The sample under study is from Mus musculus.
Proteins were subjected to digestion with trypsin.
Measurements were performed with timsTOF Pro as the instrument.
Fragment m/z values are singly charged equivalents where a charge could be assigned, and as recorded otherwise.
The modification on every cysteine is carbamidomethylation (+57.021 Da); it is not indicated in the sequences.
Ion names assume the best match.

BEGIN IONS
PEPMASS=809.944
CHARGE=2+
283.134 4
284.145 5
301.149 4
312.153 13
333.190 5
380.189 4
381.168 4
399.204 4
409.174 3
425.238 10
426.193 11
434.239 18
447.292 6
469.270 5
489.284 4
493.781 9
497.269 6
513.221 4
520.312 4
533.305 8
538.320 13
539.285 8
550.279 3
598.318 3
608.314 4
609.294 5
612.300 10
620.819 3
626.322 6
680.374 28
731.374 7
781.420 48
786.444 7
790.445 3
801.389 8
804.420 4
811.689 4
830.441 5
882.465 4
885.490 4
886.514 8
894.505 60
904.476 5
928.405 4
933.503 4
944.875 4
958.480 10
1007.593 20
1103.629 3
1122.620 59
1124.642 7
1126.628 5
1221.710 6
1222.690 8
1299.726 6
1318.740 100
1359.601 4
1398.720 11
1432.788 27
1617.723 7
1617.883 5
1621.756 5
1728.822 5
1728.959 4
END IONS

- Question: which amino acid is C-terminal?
  Lysine, i.e. K.

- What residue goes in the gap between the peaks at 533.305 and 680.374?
  gap=147.069; residue=phenylalanine (F); residue mass=147.068

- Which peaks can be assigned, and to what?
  [(1318.74, "y11"), (894.51, "y7"), (1122.62, "y9"), (781.42, "y6"), (680.37, "y5"), (1432.79, "y12"), (1007.59, "y8"), (434.24, "y3"), (312.15, "internal PVD"), (538.32, "internal PVDIL"), (425.24, "internal PVDI"), (612.30, "b6"), (533.31, "y4"), (1221.71, "y10"), (497.27, "b5"), (333.19, "y2"), (283.13, "b3-H2O"), (380.19, "b4-H2O"), (301.15, "b3")]

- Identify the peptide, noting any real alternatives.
  VSNPVDILTFVTWK (0.99)

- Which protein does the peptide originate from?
  L-lactate dehydrogenase (Ldhal6b, Q8BVP2), residues 186 to 199.

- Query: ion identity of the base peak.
  At m/z 1318.740: y11, corresponding to the last 11 residues (PVDILTFVTWK), charge 1+.

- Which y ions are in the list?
  y2, y3, y4, y5, y6, y7, y8, y9, y10, y11 and y12.